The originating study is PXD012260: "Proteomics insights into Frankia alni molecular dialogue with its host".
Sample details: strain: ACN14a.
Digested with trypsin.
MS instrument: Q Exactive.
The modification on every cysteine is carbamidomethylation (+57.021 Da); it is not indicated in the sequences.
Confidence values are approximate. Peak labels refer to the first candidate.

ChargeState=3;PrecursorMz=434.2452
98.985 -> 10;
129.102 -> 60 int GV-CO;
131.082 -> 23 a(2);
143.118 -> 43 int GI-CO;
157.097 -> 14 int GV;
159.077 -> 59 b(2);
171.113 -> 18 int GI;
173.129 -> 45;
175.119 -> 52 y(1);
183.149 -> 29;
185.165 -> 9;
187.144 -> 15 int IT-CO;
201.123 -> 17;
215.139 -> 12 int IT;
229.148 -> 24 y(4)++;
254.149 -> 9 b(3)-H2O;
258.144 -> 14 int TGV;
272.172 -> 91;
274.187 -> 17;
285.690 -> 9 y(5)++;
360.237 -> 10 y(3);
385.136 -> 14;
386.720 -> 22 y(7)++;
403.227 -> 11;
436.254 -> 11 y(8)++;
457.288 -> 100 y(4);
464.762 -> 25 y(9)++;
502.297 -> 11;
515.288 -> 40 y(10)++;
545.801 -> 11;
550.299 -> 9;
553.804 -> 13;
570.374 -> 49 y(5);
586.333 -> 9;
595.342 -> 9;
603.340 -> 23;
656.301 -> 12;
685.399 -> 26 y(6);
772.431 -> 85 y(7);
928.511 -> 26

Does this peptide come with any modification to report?
Negative.

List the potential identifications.
TGITGVSDLPGKR, 99%